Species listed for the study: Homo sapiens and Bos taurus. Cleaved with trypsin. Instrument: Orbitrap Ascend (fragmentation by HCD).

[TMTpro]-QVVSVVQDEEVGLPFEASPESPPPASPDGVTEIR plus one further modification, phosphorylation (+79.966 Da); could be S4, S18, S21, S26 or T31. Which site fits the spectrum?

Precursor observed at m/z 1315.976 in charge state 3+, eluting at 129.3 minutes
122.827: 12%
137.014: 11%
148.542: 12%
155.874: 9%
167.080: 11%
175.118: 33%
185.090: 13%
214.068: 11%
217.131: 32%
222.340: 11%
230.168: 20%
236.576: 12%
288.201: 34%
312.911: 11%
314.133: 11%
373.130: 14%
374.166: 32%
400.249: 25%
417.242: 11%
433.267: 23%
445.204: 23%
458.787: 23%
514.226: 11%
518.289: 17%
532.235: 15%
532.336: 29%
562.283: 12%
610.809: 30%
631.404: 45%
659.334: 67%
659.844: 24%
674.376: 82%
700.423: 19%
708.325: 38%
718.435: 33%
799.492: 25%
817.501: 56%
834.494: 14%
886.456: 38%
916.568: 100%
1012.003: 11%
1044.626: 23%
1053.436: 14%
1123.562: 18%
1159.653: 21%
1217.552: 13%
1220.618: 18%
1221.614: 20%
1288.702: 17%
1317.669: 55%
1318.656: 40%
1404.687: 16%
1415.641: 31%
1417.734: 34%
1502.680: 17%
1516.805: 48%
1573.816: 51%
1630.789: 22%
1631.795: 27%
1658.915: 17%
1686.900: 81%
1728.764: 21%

It sits on S26: [TMTpro]-QVVSVVQDEEVGLPFEASPESPPPAS[Phospho]PDGVTEIR. y13 2+ at 708.325 and y13 at 1415.641: consistent with S26, not with S21. On the basis of y4 at 518.289, y6 at 674.376 and y8 at 886.456, the site that fits is S26, not T31. Putting the modification on S26 matches y13 2+ at 708.325, y13 at 1415.641 and y16 at 1728.764; putting it on S18 does not.

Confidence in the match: 0.99
What each peak is: 167.080 (int(SP-H2O)), 175.118 (y1), 185.090 (int(SP)), 288.201 (y2), 314.133 (int(SPE)), 373.130 (int(QDE)), 374.166 (int(PFE)), 417.242 (y3), 433.267 (b1), 445.204 (int(PFEA)), 518.289 (y4), 532.235 (int(PFEAS)), 532.336 (b2), 562.283 (y11-H3PO4 2+), 610.809 (y12-H3PO4 2+), 631.404 (b3), 659.334 (y13-H3PO4 2+), 674.376 (y6), 700.423 (b4-H2O), 708.325 (y13 2+), 718.435 (b4), 799.492 (b5-H2O), 817.501 (b5), 886.456 (y8), 916.568 (b6), 1044.626 (b7), 1123.562 (y11-H3PO4), 1159.653 (b8), 1220.618 (y12-H3PO4), 1221.614 (y12-H3PO4 isotope), 1288.702 (b9), 1317.669 (y13-H3PO4), 1404.687 (y14-H3PO4), 1415.641 (y13), 1417.734 (b10), 1502.680 (y14), 1516.805 (b11), 1573.816 (b12), 1630.789 (y16-H3PO4), 1631.795 (y16-H3PO4 isotope), 1658.915 (a13), 1686.900 (b13), 1728.764 (y16)